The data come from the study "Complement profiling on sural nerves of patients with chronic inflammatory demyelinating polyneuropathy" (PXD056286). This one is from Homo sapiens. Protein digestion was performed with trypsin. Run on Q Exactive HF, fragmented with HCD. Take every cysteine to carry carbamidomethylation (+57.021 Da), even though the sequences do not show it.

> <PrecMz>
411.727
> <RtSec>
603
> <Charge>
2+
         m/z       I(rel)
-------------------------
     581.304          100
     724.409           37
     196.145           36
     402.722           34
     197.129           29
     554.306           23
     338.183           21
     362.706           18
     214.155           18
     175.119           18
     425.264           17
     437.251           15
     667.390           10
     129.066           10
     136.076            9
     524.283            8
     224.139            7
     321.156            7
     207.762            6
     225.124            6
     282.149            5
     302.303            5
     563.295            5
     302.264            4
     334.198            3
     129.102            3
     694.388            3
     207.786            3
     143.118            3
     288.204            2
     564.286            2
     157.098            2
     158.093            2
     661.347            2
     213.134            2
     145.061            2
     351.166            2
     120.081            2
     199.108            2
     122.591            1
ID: QIGSVYR, probability 99%
Molecular formula: C36H59N11O11 | Bond coverage: 6 of 6 | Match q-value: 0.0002 | Stretches of unproven order: none
Assignments: 136.076 (Y immonium); 145.061 (internal-GS); 158.093 (y(1)-17); 175.119 (y(1)); 214.155 (a(2)); 224.139 (b(2)-18); 225.124 (b(2)-17); 321.156 (y(2)-17); 338.183 (y(2)); 402.722 (precursor-18^2); 437.251 (y(3)); 524.283 (y(4)); 563.295 (y(5)-18); 581.304 (y(5)); 694.388 (y(6))
Likely also present: VGLEHLR/2 at m/z 412.24, with 157.098 (b(2)); 288.204 (y(2)); 425.264 (y(3)); 554.306 (y(4)); 667.390 (y(5)); 724.409 (y(6))